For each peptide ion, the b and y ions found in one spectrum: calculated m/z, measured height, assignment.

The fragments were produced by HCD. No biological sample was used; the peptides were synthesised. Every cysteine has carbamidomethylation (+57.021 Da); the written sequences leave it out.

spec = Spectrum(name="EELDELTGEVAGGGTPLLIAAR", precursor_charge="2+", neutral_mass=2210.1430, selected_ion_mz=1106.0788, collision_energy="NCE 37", ms2={175.119: (50, "y1"), 246.156: (14, "y2"), 259.092: (53, "b2"), 317.193: (46, "y3"), 372.177: (16, "b3"), 430.277: (27, "y4"), 487.203: (25, "b4"), 543.361: (15, "y5"), 616.246: (14, "b5"), 656.445: (3, "y6"), 729.330: (4, "b6"), 753.498: (47, "y7"), 830.378: (2, "b7"), 854.546: (7, "y8"), 887.399: (2, "b8"), 911.567: (17, "y9"), 968.589: (21, "y10"), 1016.442: (2, "b9"), 1025.610: (86, "y11"), 1096.647: (100, "y12"), 1195.716: (57, "y13"), 1324.758: (17, "y14"), 1381.780: (56, "y15"), 1482.828: (45, "y16"), 1595.911: (10, "y17"), 1724.954: (2, "y18")})

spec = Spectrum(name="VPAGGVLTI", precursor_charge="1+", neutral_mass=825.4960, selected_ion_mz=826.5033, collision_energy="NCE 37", ms2={132.102: (1, "y1"), 197.128: (17, "b2"), 233.150: (7, "y2"), 268.166: (6, "b3"), 325.187: (5, "b4"), 346.234: (1, "y3"), 382.208: (100, "b5"), 481.277: (23, "b6"), 594.361: (3, "b7"), 695.409: (1, "b8"), 727.435: (2, "y8")})

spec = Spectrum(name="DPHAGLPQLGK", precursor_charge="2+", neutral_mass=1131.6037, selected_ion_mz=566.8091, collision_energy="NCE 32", ms2={147.113: (8, "y1"), 204.134: (20, "y2"), 213.087: (2, "b2"), 317.218: (12, "y3"), 344.674: (1, "b7 2+"), 350.146: (10, "b3"), 408.704: (1, "b8 2+"), 421.183: (3, "b4"), 445.277: (1, "y4"), 460.769: (100, "y9 2+"), 465.246: (1, "b9 2+"), 478.204: (1, "b5"), 509.296: (67, "y10 2+"), 542.330: (23, "y5"), 591.289: (7, "b6"), 655.414: (2, "y6"), 688.341: (1, "b7"), 712.435: (21, "y7"), 783.472: (32, "y8"), 816.400: (3, "b8"), 920.531: (5, "y9"), 929.484: (1, "b9")})

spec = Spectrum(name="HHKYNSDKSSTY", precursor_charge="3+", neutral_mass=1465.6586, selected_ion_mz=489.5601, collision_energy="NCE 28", ms2={182.081: (100, "y1"), 275.125: (19, "b2"), 283.129: (34, "y2"), 441.696: (18, "b7 2+"), 505.744: (14, "b8 2+"), 549.260: (19, "b9 2+"), 592.776: (19, "b10 2+"), 596.778: (27, "y10 2+"), 643.300: (52, "b11 2+"), 665.307: (88, "y11 2+"), 787.347: (24, "y7")})

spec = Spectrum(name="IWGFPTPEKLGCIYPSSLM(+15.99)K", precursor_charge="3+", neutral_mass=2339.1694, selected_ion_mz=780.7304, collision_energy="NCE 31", ms2={147.113: (7, "y1"), 294.148: (14, "y2"), 300.171: (96, "b2"), 357.192: (100, "b3"), 494.264: (4, "y4"), 504.261: (13, "b4"), 581.296: (2, "y5"), 678.349: (71, "y6"), 706.867: (8, "y12 2+"), 799.414: (3, "b7"), 819.915: (84, "y14 2+"), 841.412: (25, "y7"), 870.439: (18, "y15 2+"), 918.965: (78, "y16 2+"), 954.496: (4, "y8"), 992.500: (9, "y17 2+"), 1021.010: (39, "y18 2+"), 1114.050: (3, "y19 2+"), 1114.527: (12, "y9"), 1171.549: (26, "y10"), 1284.633: (12, "y11"), 1638.823: (3, "y14")})

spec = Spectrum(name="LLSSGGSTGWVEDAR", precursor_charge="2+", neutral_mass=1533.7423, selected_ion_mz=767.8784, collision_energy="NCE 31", ms2={175.119: (12, "y1"), 227.175: (44, "b2"), 246.156: (60, "y2"), 490.226: (17, "y4"), 589.294: (41, "y5"), 775.373: (14, "y6"), 832.395: (73, "y7"), 933.442: (20, "y8"), 1020.474: (16, "y9"), 1077.496: (39, "y10"), 1134.517: (77, "y11"), 1221.549: (20, "y12"), 1308.582: (100, "y13")})

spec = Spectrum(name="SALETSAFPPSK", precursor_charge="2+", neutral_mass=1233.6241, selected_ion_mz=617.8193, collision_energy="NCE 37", ms2={147.113: (5, "y1"), 159.076: (15, "b2"), 234.145: (5, "y2"), 272.160: (7, "b3"), 331.198: (19, "y3"), 428.250: (100, "y4"), 502.251: (1, "b5"), 575.319: (8, "y5"), 646.356: (3, "y6"), 733.388: (6, "y7"), 834.436: (11, "y8"), 963.478: (6, "y9"), 1076.562: (1, "y10")})

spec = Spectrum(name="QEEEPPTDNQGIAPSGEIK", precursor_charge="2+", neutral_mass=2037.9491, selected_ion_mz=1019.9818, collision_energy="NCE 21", ms2={147.113: (2, "y1"), 258.108: (3, "b2"), 260.197: (2, "y2"), 387.151: (4, "b3"), 389.239: (1, "y3"), 446.261: (2, "y4"), 516.194: (25, "b4"), 533.293: (1, "y5"), 613.246: (2, "b5"), 630.346: (32, "y6"), 701.383: (28, "y7"), 710.299: (1, "b6"), 762.389: (100, "y15 2+"), 811.347: (2, "b7"), 814.467: (1, "y8"), 826.910: (5, "y16 2+"), 871.488: (7, "y9"), 891.431: (5, "y17 2+"), 926.374: (4, "b8"), 955.953: (1, "y18 2+"), 999.547: (2, "y10"), 1040.417: (1, "b9"), 1113.590: (7, "y11"), 1168.475: (3, "b10"), 1228.617: (3, "y12"), 1329.664: (1, "y13"), 1338.581: (9, "b12"), 1409.618: (10, "b13"), 1426.717: (5, "y14"), 1523.770: (33, "y15"), 1652.813: (3, "y16"), 1779.767: (1, "b17"), 1781.855: (1, "y17"), 1892.851: (1, "b18")})

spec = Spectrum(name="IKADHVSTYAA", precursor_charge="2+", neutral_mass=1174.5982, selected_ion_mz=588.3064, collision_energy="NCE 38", ms2={161.092: (100, "y2"), 242.186: (12, "b2"), 283.158: (7, "b5 2+"), 313.223: (4, "b3"), 332.692: (11, "b6 2+"), 376.208: (12, "b7 2+"), 426.732: (20, "b8 2+"), 428.250: (8, "b4"), 508.264: (10, "b9 2+"), 543.783: (5, "b10 2+"), 565.309: (35, "b5"), 664.378: (42, "b6"), 748.362: (3, "y7"), 751.410: (12, "b7"), 852.457: (46, "b8"), 934.427: (4, "y9"), 1015.521: (21, "b9")})